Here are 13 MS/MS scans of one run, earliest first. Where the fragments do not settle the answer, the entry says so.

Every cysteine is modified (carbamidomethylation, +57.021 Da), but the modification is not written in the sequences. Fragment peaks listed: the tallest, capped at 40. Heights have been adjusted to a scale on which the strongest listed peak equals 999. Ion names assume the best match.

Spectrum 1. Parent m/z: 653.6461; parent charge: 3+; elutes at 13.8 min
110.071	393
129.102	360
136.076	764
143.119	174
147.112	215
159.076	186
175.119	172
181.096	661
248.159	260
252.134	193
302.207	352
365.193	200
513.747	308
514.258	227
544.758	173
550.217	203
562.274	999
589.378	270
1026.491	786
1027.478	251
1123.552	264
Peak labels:
- immonium H, 110.071
- y1-H2O, 129.102
- immonium Y, 136.076
- y1, 147.112
- y2, 248.159
- int(PPG), 252.134
- y10²⁺, 513.747
- y11²⁺, 562.274
- y10, 1026.491
- y11, 1123.552
Match: QSSYTPTAPPGNSHSQATK, about even, 60% / something unlisted, about even, 40%
Observed mass: 1957.916 Da

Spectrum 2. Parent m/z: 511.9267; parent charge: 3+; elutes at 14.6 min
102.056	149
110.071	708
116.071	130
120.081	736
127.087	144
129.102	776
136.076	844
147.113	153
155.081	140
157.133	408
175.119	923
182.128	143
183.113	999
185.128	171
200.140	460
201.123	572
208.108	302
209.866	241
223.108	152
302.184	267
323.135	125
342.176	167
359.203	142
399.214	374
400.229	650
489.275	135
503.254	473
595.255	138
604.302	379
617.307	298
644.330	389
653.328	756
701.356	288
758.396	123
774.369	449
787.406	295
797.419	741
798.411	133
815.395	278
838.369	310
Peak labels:
- a1, 102.056
- immonium Y, 136.076
- y1, 175.119
- a2, 201.123
- y3-NH3, 342.176
- y3, 359.203
- y5, 503.254
- y6, 604.302
- b5-H2O, 617.307
- y12-H2O²⁺, 644.330
- y12²⁺, 653.328
- y7, 701.356
- b7-H2O, 815.395
Match: EVSYRPTPTGSPSR, highly likely, 90%
Chemical formula: C65H104N20O23
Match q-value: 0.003
Observed mass: 1532.758 Da
Residues whose order the peaks leave open: E1-V2, S3-T7, G10-S11, P12-S13

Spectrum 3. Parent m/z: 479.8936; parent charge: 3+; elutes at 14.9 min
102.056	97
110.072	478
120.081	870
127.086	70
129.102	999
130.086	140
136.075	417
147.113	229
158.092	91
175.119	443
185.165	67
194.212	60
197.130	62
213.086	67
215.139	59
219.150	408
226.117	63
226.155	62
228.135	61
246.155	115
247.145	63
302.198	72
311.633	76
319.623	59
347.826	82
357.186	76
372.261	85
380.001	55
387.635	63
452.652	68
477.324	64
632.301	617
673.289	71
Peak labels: no ion series assigned
Match: no peptide assigned
Observed mass: 1436.659 Da

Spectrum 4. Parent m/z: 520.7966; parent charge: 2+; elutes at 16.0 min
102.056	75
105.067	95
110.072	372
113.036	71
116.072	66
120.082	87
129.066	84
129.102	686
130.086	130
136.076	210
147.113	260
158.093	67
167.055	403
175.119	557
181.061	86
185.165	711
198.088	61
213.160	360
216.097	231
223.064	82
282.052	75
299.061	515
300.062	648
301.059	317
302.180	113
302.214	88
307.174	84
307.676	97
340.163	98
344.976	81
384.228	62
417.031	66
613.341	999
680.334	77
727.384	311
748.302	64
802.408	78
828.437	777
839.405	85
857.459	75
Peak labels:
- y1-NH3, 158.093
- y1, 175.119
- a2, 185.165
- int(TN-H2O), 198.088
- b2, 213.160
- int(TN), 216.097
- y5²⁺, 307.174
- int(PNQ), 340.163
- y5, 613.341
- y6, 727.384
- y7, 828.437
Match: VLTNPNQVR, more likely than not, 80% / something unlisted, less likely, 20%
Observed mass: 1039.579 Da

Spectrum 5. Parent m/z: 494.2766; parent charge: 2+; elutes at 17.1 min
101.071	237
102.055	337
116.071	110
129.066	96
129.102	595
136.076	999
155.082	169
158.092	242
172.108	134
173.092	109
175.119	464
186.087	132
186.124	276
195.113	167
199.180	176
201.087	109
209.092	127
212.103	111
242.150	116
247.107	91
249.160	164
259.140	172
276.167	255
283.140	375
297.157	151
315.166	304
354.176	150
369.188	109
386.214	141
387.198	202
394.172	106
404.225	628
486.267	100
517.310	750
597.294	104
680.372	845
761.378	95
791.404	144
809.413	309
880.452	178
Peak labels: no ion series assigned
Match: unknown
Observed mass: 986.539 Da

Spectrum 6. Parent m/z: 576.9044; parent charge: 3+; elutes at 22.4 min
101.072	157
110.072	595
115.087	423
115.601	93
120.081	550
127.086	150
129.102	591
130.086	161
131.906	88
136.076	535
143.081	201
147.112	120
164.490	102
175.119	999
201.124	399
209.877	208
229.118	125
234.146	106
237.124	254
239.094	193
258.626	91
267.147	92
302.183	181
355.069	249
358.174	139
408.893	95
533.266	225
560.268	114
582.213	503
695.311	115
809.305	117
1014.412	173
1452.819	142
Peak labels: no ion series assigned
Match: unidentified
Observed mass: 1727.691 Da

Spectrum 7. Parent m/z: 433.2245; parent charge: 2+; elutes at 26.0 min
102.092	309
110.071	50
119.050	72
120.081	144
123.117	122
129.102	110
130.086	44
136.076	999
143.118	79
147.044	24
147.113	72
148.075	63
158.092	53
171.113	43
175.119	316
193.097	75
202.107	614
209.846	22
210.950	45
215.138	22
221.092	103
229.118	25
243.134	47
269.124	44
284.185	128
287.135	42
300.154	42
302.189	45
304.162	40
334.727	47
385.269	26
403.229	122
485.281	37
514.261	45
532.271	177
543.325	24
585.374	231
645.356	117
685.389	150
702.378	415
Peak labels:
- immonium Y, 136.076
- int(GL-CO), 143.118
- y1-NH3, 158.092
- int(GL), 171.113
- y1, 175.119
- a2, 193.097
- int(LE-CO), 215.138
- b2, 221.092
- int(EV), 229.118
- int(LE), 243.134
- y2-NH3, 287.135
- int(GLE), 300.154
- y2, 304.162
- y3, 403.229
- y4-H2O, 514.261
- y4, 532.271
- y5, 645.356
- y6, 702.378
Match: YGLEVER, almost certain, 98%
Chemical formula: C38H60N10O13
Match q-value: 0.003
Observed mass: 864.434 Da
Residues whose order the peaks leave open: none

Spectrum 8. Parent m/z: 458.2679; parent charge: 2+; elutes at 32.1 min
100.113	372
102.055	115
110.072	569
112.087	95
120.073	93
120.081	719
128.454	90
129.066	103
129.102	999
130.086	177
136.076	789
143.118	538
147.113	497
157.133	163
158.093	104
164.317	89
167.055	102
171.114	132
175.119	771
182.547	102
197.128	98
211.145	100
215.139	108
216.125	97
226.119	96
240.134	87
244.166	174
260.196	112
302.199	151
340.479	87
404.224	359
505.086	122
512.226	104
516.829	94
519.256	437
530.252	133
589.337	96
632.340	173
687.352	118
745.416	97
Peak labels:
- immonium R-NH3, 112.087
- a2, 143.118
- y1-NH3, 158.093
- b2, 171.114
- y1, 175.119
- y3, 404.224
- y4, 519.256
- y5, 632.340
- y6, 745.416
Match: GLIIDTQR, highly likely, 90%
Chemical formula: C39H70N12O13
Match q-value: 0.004
Observed mass: 914.521 Da
Residues whose order the peaks leave open: G1-L2, T6-Q7

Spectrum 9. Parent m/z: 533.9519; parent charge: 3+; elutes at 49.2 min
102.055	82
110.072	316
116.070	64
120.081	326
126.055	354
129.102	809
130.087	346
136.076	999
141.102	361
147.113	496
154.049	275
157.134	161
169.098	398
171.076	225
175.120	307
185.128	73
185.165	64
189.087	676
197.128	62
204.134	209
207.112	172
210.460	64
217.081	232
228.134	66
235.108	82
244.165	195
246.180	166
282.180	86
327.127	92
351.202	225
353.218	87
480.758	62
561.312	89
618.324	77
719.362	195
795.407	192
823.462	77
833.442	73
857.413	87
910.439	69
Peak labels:
- immonium E, 102.055
- immonium H, 110.072
- y1-H2O, 129.102
- y1-NH3, 130.087
- immonium Y, 136.076
- y1, 147.113
- a2, 189.087
- b2, 217.081
- y2, 246.180
- int(PAI), 282.180
- int(PAIA), 353.218
- y8²⁺, 480.758
- int(PAIAAH), 561.312
- y7, 823.462
Match: SEPAIAAHYDSVLVK, highly likely, 85% / something unlisted, less likely, 15%
Chemical formula: C72H114N18O23
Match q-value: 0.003
Observed mass: 1598.834 Da
Residues whose order the peaks leave open: S1-E2, P3-A7, Y9-L13

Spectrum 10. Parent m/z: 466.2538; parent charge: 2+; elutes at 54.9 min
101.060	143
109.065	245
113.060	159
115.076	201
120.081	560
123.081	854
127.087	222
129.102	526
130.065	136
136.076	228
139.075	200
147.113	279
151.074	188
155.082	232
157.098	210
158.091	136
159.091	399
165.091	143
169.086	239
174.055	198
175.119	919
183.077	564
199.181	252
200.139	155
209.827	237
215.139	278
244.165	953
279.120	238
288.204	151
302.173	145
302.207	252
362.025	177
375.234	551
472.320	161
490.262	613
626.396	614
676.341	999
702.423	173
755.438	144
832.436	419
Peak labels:
- a2, 129.102
- b2, 157.098
- y1-NH3, 158.091
- immonium W, 159.091
- y1, 175.119
- y3, 375.234
- y4, 490.262
- y5, 676.341
- y7, 832.436
Match: VGVWDLSR, highly likely, 95%
Chemical formula: C42H66N12O12
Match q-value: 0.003
Observed mass: 930.493 Da
Residues whose order the peaks leave open: L6-S7

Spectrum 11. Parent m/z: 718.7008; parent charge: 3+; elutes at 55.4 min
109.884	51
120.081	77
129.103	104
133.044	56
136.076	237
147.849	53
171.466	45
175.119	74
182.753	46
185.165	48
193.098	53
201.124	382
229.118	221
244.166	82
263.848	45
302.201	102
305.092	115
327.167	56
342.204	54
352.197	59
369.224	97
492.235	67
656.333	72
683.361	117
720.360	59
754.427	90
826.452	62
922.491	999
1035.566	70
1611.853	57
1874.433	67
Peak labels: no ion series assigned
Match: no confident match
Observed mass: 2153.081 Da

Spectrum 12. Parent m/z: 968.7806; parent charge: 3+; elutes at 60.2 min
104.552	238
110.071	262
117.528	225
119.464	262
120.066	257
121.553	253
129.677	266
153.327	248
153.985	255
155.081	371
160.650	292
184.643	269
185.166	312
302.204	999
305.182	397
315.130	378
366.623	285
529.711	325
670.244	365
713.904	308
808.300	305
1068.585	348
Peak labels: no ion series assigned
Match: no reliable match
Observed mass: 2903.320 Da

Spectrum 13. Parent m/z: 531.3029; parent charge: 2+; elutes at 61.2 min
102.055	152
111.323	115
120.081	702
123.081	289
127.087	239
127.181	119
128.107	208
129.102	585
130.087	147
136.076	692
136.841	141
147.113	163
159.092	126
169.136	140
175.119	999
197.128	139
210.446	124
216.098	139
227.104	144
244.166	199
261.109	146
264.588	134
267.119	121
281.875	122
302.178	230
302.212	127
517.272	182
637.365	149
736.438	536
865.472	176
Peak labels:
- immonium E, 102.055
- immonium F, 120.081
- a2, 169.136
- y1, 175.119
- b2, 197.128
- y5, 637.365
- y6, 736.438
- y7, 865.472
Match: VPEVTFLTR, more likely than not, 80% / something unlisted, less likely, 20%
Observed mass: 1060.591 Da

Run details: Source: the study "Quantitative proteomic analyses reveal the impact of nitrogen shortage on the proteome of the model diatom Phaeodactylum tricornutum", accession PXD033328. Sample origin: Phaeodactylum tricornutum. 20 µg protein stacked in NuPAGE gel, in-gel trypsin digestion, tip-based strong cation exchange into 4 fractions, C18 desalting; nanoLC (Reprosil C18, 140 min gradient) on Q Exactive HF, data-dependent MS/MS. Experimental condition: strain: Pt1 CCMP2561; material: cells; time: 7 days. Enzyme used for proteolysis: trypsin. Data were collected with HCD fragmentation on Q Exactive HF.